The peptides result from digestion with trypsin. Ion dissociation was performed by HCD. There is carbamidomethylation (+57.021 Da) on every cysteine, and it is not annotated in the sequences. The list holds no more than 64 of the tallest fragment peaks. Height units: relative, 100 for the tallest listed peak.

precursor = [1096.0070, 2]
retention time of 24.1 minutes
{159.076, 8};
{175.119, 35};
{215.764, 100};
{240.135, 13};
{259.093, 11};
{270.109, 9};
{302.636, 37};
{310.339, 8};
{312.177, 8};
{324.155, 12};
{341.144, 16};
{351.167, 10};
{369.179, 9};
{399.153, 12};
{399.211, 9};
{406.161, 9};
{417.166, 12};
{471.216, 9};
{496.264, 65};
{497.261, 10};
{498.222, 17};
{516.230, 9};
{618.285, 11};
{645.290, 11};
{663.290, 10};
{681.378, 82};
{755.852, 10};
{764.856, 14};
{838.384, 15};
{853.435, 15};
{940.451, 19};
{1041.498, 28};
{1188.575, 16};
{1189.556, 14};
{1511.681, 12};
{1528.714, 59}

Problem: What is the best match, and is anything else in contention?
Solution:
1) VGTEEFPNEFTSGDGKPSHR - 99%

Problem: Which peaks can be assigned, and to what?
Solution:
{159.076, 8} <int. GT>;
{175.119, 35} <y1>;
{215.764, 100} <unassigned>;
{240.135, 13} <b3-H2O>;
{259.093, 11} <int. EE>;
{270.109, 9} <unassigned>;
{302.636, 37} <unassigned>;
{310.339, 8} <unassigned>;
{312.177, 8} <y2>;
{324.155, 12} <unassigned>;
{341.144, 16} <int. PNE>;
{351.167, 10} <unassigned>;
{369.179, 9} <b4-H2O>;
{399.153, 12} <unassigned>;
{399.211, 9} <y3>;
{406.161, 9} <int. EEF>;
{417.166, 12} <unassigned>;
{471.216, 9} <unassigned>;
{496.264, 65} <y4>;
{497.261, 10} <unassigned>;
{498.222, 17} <b5-H2O>;
{516.230, 9} <b5>;
{618.285, 11} <unassigned>;
{645.290, 11} <b6-H2O>;
{663.290, 10} <b6>;
{681.378, 82} <y6>;
{755.852, 10} <y14-H2O++>;
{764.856, 14} <y14++>;
{838.384, 15} <y15++>;
{853.435, 15} <y8>;
{940.451, 19} <y9>;
{1041.498, 28} <y10>;
{1188.575, 16} <y11>;
{1189.556, 14} <unassigned>;
{1511.681, 12} <y14-NH3>;
{1528.714, 59} <y14>

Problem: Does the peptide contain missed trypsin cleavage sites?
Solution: No.

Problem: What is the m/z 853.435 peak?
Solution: The identity of the m/z 853.435 peak is y8: the last 8 residues (GDGKPSHR), charge 1+.

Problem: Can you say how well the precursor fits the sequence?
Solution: Using the theoretical m/z of 1096.0062, one obtains an error of +0.8 ppm.